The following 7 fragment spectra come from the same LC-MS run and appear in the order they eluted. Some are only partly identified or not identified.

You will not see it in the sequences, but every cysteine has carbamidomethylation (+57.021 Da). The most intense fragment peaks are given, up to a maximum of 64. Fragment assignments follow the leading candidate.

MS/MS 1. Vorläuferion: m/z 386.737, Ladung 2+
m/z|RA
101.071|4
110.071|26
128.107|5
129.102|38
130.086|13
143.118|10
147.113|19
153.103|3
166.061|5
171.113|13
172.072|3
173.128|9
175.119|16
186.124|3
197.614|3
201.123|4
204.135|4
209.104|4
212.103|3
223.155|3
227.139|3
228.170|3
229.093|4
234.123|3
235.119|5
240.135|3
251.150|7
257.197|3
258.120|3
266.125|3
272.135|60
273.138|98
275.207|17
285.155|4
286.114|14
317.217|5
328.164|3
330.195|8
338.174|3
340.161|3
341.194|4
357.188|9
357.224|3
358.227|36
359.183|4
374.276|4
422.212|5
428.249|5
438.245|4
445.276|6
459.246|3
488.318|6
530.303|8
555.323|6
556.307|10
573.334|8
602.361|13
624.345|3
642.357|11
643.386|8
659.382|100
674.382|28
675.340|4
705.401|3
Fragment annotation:
y6: 659.38
y1-18: 129.10
y1: 147.11
y2: 275.21
internal GNN: 286.11
y5: 602.36
b2: 171.11
y1-17: 130.09
y6-17: 642.36
a2: 143.12
y6(2+): 330.20
y4: 488.32
b3: 285.16
y3: 374.28
y2-18: 257.20
internal NNV: 328.16
b2-18: 153.10
Peptide: IGNNVKK
Confidence: very strong
PTMs: none; Monoisotopic mass: 771.4603 Da; Organism: Homo sapiens; Precursor neutral mass: 771.459 Da; Residues the ladder does not order: none

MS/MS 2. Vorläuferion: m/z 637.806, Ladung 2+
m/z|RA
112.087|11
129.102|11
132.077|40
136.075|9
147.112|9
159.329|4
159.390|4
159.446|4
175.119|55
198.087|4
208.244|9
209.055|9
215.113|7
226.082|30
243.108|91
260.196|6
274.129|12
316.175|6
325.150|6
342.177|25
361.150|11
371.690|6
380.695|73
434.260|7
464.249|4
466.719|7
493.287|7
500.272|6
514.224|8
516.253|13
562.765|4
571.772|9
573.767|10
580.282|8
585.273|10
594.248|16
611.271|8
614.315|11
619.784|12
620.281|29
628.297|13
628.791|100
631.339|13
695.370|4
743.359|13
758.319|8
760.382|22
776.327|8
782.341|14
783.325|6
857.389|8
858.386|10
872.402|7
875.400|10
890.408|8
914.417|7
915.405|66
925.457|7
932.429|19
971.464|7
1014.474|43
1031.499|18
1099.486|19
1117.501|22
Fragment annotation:
precursor-17(2+): 628.79
b2: 243.11
y5(2+): 380.70
y7-17: 915.41
y1: 175.12
y8-17: 1014.47
b2-17: 226.08
b3: 342.18
y5: 760.38
b9: 1099.49
y7: 932.43
y8: 1031.50
y5-17: 743.36
precursor-18(2+): 628.30
y8(2+): 516.25
y4: 631.34
y4-17: 614.32
Imm-R-17: 112.09
y6-17: 858.39
y9-17(2+): 571.77
y9(2+): 580.28
b5: 514.22
y7(2+): 466.72
y7-18: 914.42
a2: 215.11
b3-17: 325.15
y3-17: 500.27
y5-18(2+): 371.69
Peptide: NQVGDENWRR with an M+1 precursor
Confidence: very strong
PTMs: none; Monoisotopic mass: 1272.5959 Da; Organism: Homo sapiens; Precursor neutral mass: 1273.597 Da (M+1 peak); Residues the ladder does not order: G4-D5, N7-R9

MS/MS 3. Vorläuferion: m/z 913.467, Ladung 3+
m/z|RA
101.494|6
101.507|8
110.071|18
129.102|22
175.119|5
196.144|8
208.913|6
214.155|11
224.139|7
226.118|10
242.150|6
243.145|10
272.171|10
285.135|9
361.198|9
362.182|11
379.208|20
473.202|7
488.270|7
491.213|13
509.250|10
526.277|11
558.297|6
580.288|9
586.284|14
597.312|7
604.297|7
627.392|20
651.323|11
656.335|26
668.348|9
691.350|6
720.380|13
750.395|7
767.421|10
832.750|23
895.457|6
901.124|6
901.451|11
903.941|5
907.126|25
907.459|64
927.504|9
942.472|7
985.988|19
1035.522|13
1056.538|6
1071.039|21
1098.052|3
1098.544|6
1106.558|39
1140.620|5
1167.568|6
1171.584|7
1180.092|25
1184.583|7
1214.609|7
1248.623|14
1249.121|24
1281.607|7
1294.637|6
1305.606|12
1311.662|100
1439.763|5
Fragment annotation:
y12: 1311.66
precursor-17(3+): 907.46
y21(2+): 1106.56
y12(2+): 656.34
y22(2+): 1180.09
precursor-18(3+): 907.13
y23(2+) iso1: 1249.12
y23(3+): 832.75
y20(2+): 1071.04
y5: 627.39
b3: 379.21
y18(2+): 985.99
Imm-H: 110.07
y23(2+): 1248.62
y13(2+): 720.38
y19(2+): 1035.52
b6-17: 651.32
b3-17: 362.18
b4: 526.28
a2: 214.16
internal NK: 243.15
b4-17: 509.25
y2: 272.17
b7: 767.42
internal HF: 285.14
b3-18: 361.20
y8: 927.50
b6: 668.35
b5-17: 580.29
y11: 1214.61
b2-18: 224.14
y22-17(2+): 1171.58
b12-17: 1281.61
b5: 597.31
b11: 1184.58
y17(2+): 942.47
b7-17: 750.40
y9: 1056.54
b11-17: 1167.57
b2: 242.15
y21-17(2+) iso1: 1098.54
y12-17: 1294.64
y1: 175.12
y13: 1439.76
y21-17(2+): 1098.05
Peptide: QIHFAAVSCGLNKPGTENADVQKPR with an M+1 precursor
Confidence: very strong
PTMs: only the fixed ones; Monoisotopic mass: 2736.3766 Da; Organism: Homo sapiens; Precursor neutral mass: 2737.379 Da (M+1 peak); Residues the ladder does not order: Q1-I2, C9-L11, G15-T16, N18-D20, V21-K23

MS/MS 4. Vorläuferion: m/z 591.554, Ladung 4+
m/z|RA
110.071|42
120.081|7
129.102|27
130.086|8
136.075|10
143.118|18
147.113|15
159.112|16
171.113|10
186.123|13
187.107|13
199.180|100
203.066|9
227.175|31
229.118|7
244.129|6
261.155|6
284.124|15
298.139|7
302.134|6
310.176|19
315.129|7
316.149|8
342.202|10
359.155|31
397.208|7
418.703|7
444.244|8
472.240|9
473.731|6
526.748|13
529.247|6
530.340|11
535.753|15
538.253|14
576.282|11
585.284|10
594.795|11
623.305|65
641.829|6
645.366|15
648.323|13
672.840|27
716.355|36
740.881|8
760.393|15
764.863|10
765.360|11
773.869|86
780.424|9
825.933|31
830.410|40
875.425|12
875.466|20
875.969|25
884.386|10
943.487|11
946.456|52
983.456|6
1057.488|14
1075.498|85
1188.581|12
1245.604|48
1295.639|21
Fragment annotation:
Imm-H: 110.07
y1-18: 129.10
y2: 310.18
y1: 147.11
b9(2+): 535.75
b9-18(2+): 526.75
b10-18(2+): 576.28
y8: 943.49
Imm-Y: 136.08
b10(2+): 585.28
y7: 780.42
y1-17: 130.09
b7(2+): 418.70
Imm-F: 120.08
b11(2+): 641.83
Peptide: HLRDQADFSVLHYAGKVDYK with an M+1 precursor
Confidence: strong
PTMs: none; Monoisotopic mass: 2361.1866 Da; Organism: Homo sapiens; Precursor neutral mass: 2362.187 Da (M+1 peak); Residues the ladder does not order: H1-D7, F8-S9, A14-D18

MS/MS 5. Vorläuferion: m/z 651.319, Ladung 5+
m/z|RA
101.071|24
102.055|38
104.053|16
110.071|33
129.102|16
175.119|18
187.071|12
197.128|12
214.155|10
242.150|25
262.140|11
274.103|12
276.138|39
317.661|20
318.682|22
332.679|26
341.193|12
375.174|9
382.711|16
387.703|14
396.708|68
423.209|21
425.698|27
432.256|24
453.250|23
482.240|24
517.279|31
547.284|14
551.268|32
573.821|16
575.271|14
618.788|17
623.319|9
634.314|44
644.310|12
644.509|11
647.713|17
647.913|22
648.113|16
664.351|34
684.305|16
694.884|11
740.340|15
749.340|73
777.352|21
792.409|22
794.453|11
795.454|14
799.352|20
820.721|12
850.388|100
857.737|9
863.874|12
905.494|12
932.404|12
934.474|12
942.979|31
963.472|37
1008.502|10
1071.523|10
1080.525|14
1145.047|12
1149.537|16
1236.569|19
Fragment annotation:
y7: 850.39
y6: 749.34
b6(2+): 396.71
y5: 634.31
b4(2+): 276.14
a1: 102.06
y8: 963.47
b5: 664.35
Imm-H: 110.07
b4: 551.27
b8(2+): 517.28
b15(2+): 942.98
y7(2+): 425.70
b5(2+): 332.68
internal QL: 242.15
y3: 432.26
Imm-Q: 101.07
y8(2+): 482.24
b7(2+): 453.25
precursor-17(5+) iso1: 647.91
b6: 792.41
b3: 423.21
y14(2+): 799.35
y5(2+): 317.66
y11: 1236.57
y1: 175.12
y11(2+): 618.79
precursor-17(5+): 647.71
precursor-17(5+) iso2: 648.11
b9(2+): 573.82
y10: 1149.54
Imm-M: 104.05
y12(2+): 684.31
y19(3+): 740.34
b6-18(2+): 387.70
y4: 547.28
y10(2+): 575.27
b18(2+): 1080.53
b19(2+): 1145.05
y21(3+): 820.72
y15(2+): 863.87
internal SGE: 274.10
y16(2+): 932.40
b15-17(2+): 934.47
internal GE: 187.07
b7: 905.49
b11(2+): 694.88
b16(2+): 1008.50
internal QL-28: 214.16
b18-18(2+): 1071.52
y6(2+): 375.17
Peptide: ERHQLQLQLLEHETEMSGELTDSDKER with an M+1 precursor
Confidence: very strong
PTMs: none; Monoisotopic mass: 3250.5524 Da; Organism: Homo sapiens; Precursor neutral mass: 3251.559 Da (M+1 peak); Residues the ladder does not order: E1-H3, L10-E11, T14-E15, K25-E26

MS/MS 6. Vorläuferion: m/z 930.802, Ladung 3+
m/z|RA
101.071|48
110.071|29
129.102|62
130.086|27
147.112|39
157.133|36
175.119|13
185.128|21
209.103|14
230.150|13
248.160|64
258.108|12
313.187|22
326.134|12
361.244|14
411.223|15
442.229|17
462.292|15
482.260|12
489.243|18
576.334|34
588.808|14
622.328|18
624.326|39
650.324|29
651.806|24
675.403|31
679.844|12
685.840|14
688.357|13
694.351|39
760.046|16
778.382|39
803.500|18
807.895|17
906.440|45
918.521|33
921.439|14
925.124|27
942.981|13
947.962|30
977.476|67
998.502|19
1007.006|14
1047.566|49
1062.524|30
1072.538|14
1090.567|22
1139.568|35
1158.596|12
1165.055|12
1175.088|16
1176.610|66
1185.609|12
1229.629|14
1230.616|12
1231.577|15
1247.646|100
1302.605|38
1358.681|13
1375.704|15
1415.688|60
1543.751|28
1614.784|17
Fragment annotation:
y11: 1247.65
b9: 977.48
y10: 1176.61
y2: 248.16
y1-18: 129.10
b13: 1415.69
y9: 1047.57
Imm-Q: 101.07
b8: 906.44
b7: 778.38
y11(2+): 624.33
y1: 147.11
b12: 1302.61
a2: 157.13
y20(2+): 1139.57
y5: 576.33
y8: 918.52
y6: 675.40
y19-17(2+): 1062.52
Imm-H: 110.07
b6: 650.32
b14: 1543.75
precursor-17(3+): 925.12
y1-17: 130.09
b12(2+): 651.81
b3: 313.19
b10: 1090.57
b2: 185.13
y18-17(2+): 998.50
y7: 803.50
a6: 622.33
b9(2+): 489.24
b15(2+): 807.90
b4: 442.23
b15: 1614.78
y21(2+): 1175.09
y4: 462.29
y12: 1375.70
y18(2+): 1007.01
internal AH: 209.10
y3: 361.24
y11-18: 1229.63
y10(2+): 588.81
y2-18: 230.15
y12(2+): 688.36
y12-17: 1358.68
y17(2+): 942.98
y10-18: 1158.60
y12-17(2+): 679.84
b21(2+): 1165.06
y11-17: 1230.62
internal LDD(-h2o): 326.13
internal QE: 258.11
Peptide: ALQEAHQQALDD(-h2o)LQAEEDKVNTLTK
Confidence: weak
Alternative assignments: ALQEAHQQALD(-h2o)DLQAEEDKVNTLTK (weak)
Organism: Homo sapiens; Precursor neutral mass: 2789.384 Da

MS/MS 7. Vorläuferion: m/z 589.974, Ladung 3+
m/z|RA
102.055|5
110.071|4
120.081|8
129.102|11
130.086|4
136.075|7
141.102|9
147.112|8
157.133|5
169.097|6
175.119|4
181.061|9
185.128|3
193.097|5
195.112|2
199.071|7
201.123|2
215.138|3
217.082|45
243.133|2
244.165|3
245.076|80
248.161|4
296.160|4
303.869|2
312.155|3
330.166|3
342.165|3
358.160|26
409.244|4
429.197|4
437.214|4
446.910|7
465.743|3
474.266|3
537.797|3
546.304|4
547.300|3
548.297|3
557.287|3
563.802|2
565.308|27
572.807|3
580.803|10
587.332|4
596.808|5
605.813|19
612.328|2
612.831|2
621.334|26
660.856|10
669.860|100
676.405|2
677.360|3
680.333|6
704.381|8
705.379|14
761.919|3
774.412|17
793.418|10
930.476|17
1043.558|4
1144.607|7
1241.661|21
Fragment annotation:
y11(2+): 669.86
b2: 245.08
a2: 217.08
y4: 565.31
y10(2+): 621.33
b3: 358.16
y10: 1241.66
y7: 930.48
y12(2+): 705.38
y1-18: 129.10
y11-18(2+): 660.86
y6: 793.42
internal AP-28: 141.10
y1: 147.11
Imm-F: 120.08
y9: 1144.61
y5: 680.33
internal AP: 169.10
Imm-E: 102.06
internal LA-28: 157.13
y8: 1043.56
Imm-H: 110.07
internal PPT: 296.16
internal PPTL: 409.24
internal PPTLH: 546.30
b4: 429.20
y1-17: 130.09
a3: 330.17
y13(2+): 761.92
y9(2+): 572.81
y7(2+): 465.74
internal LA: 185.13
y4-18: 547.30
internal TL: 215.14
internal PTLHLD: 677.36
y10-18(2+) iso1: 612.83
y9-18(2+): 563.80
internal PP: 195.11
y10-18(2+): 612.33
internal EL: 243.13
Peptide: DELAPPTLHLDFRDK with an M+1 precursor
Confidence: very strong
PTMs: none; Monoisotopic mass: 1765.8999 Da; Organism: Homo sapiens; Precursor neutral mass: 1766.900 Da (M+1 peak); Residues the ladder does not order: D1-E2, F12-D14

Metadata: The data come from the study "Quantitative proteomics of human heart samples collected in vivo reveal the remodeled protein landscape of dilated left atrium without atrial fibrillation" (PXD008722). Sample from Homo sapiens. Conditions of this sample: material: right atrium biopsy; clinical group: mitral valve regurgitation; fraction: 2. Digested with trypsin. Setup: Q Exactive, HCD.